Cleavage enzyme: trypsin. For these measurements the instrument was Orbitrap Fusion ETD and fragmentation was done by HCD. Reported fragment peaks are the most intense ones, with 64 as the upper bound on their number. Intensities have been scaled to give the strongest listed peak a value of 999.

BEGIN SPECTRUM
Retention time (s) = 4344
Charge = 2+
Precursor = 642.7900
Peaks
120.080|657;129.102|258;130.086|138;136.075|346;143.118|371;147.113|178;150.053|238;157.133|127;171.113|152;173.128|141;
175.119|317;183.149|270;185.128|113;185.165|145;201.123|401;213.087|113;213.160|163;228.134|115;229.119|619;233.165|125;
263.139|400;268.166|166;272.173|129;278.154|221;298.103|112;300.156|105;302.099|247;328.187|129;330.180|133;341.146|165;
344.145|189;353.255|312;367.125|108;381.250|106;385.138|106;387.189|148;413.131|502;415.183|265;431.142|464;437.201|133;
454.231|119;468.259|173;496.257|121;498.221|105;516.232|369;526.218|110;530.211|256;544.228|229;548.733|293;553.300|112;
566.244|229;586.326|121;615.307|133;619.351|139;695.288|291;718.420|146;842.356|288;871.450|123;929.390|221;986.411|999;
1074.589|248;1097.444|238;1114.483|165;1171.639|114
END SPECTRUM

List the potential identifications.
GLQGSFEELC(+45.99)R 0.99

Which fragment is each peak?
120.080	Imm-F
143.118	a2
171.113	b2
175.119	y1
437.201	y3
548.733	y9-H2O²⁺
566.244	y4
695.288	y5
842.356	y6
929.390	y7
986.411	y8
1097.444	y9-NH3

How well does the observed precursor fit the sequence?
The calculated value is m/z 642.7892, and the resulting error is +1.2 ppm.

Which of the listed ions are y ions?
y1, y3, y4, y5, y6, y7 and y8.

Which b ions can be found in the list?
b2.

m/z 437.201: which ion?
The m/z 437.201 peak is y3, meaning the last 3 residues (LCR), charge 1+.